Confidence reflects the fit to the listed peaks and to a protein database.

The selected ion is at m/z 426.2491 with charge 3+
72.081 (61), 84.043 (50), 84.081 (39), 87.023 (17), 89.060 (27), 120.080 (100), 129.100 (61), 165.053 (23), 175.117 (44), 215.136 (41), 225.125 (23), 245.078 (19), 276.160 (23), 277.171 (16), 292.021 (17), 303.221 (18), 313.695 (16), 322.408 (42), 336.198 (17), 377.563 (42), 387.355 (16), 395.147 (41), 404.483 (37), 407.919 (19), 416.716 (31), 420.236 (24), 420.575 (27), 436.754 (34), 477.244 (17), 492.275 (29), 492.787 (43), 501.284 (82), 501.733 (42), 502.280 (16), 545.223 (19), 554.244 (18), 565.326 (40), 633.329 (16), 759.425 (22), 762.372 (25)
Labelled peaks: imm. F at 120.080, y8^2 at 501.284, imm. V at 72.081, imm. E-H2O at 84.043, y1 at 175.117, y9^2 at 565.326, imm. K-NH3 at 84.081, y7^2 at 436.754, y8-H2O^2 at 492.275, prec-NH3^3 at 420.575, b6 at 762.372, prec-H2O^3 at 420.236, y6 at 759.425, b5 at 633.329, y5-H2O^2 at 313.695
Rank 1: FKEIDEVIKR
Confidence in the match: 0.99
Not ruled out: nothing close
Mods: none | Chemical formula: C58H97N15O17 | Calculated mass: 1275.7187 Da | Mass error: +5.3 ppm | Share of listed intensity explained: 47% | Bond coverage: 7 of 9 | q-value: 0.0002 | Protein: aldehyde dehydrogenase (NAD(+)) (L484_014994, W9RMT5) | Residues: 455-464

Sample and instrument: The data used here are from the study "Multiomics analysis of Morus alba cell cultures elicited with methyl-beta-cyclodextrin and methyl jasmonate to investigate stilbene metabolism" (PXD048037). Sample species: Morus alba. Conditions of this sample: material: suspension culture cells; extract: total protein, phenol extraction, tryptic digest; time: 72 h. The sample was digested using trypsin. Instrument used: 6550 iFunnel Q-TOF LC/MS. Fragmentation used: CID.